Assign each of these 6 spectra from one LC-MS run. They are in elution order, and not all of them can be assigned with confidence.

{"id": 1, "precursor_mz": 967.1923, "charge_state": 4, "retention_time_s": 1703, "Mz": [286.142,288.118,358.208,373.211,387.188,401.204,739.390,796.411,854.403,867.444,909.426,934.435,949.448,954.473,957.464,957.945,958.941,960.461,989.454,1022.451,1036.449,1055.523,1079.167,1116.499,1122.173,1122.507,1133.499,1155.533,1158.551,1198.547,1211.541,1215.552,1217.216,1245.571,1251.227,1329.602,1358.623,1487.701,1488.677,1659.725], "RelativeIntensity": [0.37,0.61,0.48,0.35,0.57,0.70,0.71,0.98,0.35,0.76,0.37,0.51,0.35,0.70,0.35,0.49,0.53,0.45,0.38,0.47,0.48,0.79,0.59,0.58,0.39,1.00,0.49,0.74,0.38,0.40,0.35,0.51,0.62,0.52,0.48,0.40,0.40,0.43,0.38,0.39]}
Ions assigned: y3 +NPK = 358.208, y6 +PHF = 739.390, y7 +G = 796.411, y8 +A = 867.444, y9 +S = 954.473, y10 +T = 1055.523, y11 +C = 1158.551, y13 +NG = 1329.602, y17 = 1659.725, y20++ +HQF = 1036.449, y29+++ = 1022.451, y31+++ +GL = 1079.167, y32+++ +E = 1122.173, y35+++ +GEV = 1217.216, b4 = 401.204, b12 = 1215.552, y12-NH3 = 1198.547, b21-H2O++ = 1122.507, a4 = 373.211, int. GEV = 286.142, int. TGE = 288.118, int. TGEV = 387.188
Likeliest peptide: ITGEVEGLTEGEHGFHVHQFGDGTNGCTSAGPHFNPK with an M+2 precursor [fairly confident, 85%]

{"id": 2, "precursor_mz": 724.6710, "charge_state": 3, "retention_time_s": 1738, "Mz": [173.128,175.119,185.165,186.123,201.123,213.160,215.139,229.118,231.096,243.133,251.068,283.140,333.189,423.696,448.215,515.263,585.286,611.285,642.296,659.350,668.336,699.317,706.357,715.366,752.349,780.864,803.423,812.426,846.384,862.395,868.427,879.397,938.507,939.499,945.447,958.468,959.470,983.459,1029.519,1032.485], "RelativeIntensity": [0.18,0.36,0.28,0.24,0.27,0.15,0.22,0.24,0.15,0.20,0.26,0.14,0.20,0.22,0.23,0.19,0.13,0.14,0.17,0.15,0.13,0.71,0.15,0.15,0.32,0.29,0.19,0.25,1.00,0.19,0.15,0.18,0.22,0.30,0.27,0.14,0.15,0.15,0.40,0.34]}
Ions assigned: y1 +R = 175.119, y3 +AS = 333.189, y6 +GHD = 642.296, y7 +G = 699.317, y8 +F = 846.384, y8++ = 423.696, y9 +V = 945.447, y10 +S = 1032.485, y15++ = 752.349, y16++ +G = 780.864, b2 +GK = 186.123, b4 +DF = 448.215, b5 +Y = 611.285, b9 = 879.397, b17++ = 862.395, b3-H2O = 283.140
Likeliest peptide: GKDFYGPGGPYSVFGGHDASR with an M+1 precursor [confident, 99%]
Matched intensity: 51%; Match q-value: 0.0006; Residues the ladder does not order: G1-K2, D3-F4, P7-G9, P10-Y11, G16-H17, A19-S20

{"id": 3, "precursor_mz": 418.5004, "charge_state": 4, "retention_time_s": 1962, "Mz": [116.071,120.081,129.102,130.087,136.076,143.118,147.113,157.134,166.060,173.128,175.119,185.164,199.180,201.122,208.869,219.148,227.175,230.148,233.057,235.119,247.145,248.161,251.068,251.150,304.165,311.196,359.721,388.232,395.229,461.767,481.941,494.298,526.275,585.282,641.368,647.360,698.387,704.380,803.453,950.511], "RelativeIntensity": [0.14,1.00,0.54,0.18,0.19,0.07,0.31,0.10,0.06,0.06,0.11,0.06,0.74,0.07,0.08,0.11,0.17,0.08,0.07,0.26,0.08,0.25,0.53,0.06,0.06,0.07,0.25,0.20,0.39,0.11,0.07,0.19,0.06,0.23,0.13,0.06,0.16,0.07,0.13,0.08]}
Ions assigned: y1 +K = 147.113, y2 +T = 248.161, y3 +F = 395.229, y4 +V = 494.298, y5 +F = 641.368, y6 +G = 698.387, y13+++ = 481.941, b2 +LI = 227.175, y1-H2O = 129.102, y1-NH3 = 130.087, y2-H2O = 230.148, y2-NH3++ = 116.071, y9-H2O = 950.511, a2 = 199.180, int. FV-CO = 219.148, int. PH = 235.119, int. FV = 247.145, int. HI = 251.150, int. VGF = 304.165, int. PHIKGN = 647.360, imm F = 120.081
Likeliest peptide: LIPHIKGNVGFVFTK with an M+1 precursor [confident, 99%]
Matched intensity: 67%; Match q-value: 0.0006; Residues the ladder does not order: P3-V9

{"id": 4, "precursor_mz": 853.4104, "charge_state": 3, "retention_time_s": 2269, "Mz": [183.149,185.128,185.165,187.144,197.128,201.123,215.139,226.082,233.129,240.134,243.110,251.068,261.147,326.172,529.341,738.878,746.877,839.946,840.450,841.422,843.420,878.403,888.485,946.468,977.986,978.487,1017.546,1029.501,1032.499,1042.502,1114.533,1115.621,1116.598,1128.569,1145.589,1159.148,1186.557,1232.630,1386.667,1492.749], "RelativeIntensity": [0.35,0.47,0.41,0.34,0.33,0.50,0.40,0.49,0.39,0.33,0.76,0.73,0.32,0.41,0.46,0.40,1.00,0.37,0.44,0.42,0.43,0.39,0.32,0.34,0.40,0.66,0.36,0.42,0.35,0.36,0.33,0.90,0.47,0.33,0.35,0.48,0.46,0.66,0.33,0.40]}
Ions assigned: y8 = 1029.501, y9 +V = 1128.569, y11 +EE = 1386.667, y17++ = 977.986, y18++ +E = 1042.502, y20++ +GS = 1114.533, y22++ +GS = 1186.557, b2 +AI = 185.128, y14-NH3++ = 841.422, y17++ 13C = 978.487
Likeliest peptide: AIGSGSEGAQQALEEVYDKSM(+15.99)TLR with an M+2 precursor [fairly confident, 90%]
Matched intensity: 23%; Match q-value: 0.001; Residues the ladder does not order: A1-I2, G3-S4, G5-S6, G8-L13, Y17-R24

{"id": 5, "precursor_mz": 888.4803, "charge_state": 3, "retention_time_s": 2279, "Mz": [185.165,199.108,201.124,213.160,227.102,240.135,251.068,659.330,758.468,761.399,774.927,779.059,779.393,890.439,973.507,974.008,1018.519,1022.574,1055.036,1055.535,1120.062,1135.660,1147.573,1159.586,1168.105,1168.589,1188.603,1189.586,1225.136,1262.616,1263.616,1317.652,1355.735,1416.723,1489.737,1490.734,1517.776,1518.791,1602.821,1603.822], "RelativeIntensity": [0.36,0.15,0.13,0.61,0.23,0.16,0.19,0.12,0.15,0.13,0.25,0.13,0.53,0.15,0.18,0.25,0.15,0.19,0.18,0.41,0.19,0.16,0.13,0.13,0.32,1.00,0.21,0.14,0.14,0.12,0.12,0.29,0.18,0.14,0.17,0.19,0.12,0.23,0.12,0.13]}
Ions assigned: y5 = 761.399, y6 +E = 890.439, y8 +EK = 1147.573, y9 +D = 1262.616, y11 +NL = 1489.737, y12 +I = 1602.821, y16++ = 973.507, y17++ +Y = 1055.036, y19+++ +PE = 779.059, b2 +VL = 213.160, y19-NH3++ = 1159.586, a2 = 185.165, y19+++ 13C = 779.393, y16++ 13C = 974.008, y17++ 13C = 1055.535, y9 13C = 1263.616, y11 13C = 1490.734, y12 13C = 1603.822
Likeliest peptide: VLLPEYGGTKINLDEKEYFIYR with an M+3 precursor [fairly confident, 90%]; or VLLPEYGGTKIN(+0.98)LDEKEYFIYR with an M+2 precursor [doubtful, 5%]
Matched intensity: 45%; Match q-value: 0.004; Residues the ladder does not order: V1-L2, P4-E5, G7-K10, N12-L13, E15-K16, Y18-R22

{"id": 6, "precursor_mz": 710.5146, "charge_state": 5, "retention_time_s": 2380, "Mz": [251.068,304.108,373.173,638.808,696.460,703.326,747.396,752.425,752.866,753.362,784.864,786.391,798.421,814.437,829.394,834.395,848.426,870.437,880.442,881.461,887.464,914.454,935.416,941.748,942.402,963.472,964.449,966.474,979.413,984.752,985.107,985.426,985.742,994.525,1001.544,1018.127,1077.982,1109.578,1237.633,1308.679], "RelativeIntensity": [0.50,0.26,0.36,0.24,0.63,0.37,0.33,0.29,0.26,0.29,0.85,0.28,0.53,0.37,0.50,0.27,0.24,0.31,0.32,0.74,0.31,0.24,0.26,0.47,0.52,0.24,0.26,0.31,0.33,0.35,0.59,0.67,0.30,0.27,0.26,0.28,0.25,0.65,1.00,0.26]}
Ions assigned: y10++ = 638.808, y11++ +E = 703.326, y12++ +Y = 784.864, y13++ +V = 834.395, y18++ = 1077.982, y23+++ = 941.748, y24+++ +E = 984.752, y7-CH4SO = 848.426, y12-CH4SO++ = 752.866, y12-CH4SO++ 13C = 753.362
Likeliest peptide: SGFGFVEFDDYKDADDAVYELNHKEFM(+15.99)GER with an M+2 precursor [tentative, 60%]

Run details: The specimen is from Pocillopora acuta. Pools of 10 larvae extracted with TFA and neutralised with Tris, reduced (TCEP), alkylated (chloroacetamide), trypsin-digested and C18-desalted. NanoLC on CSH C18 with a 45 min gradient, Q Exactive HF, positive ESI, Top20 DDA. Experimental condition: material: whole larvae (pool of 10); time: planula larva. Enzyme used for proteolysis: trypsin. For these measurements the instrument was Q Exactive HF and fragmentation was done by HCD.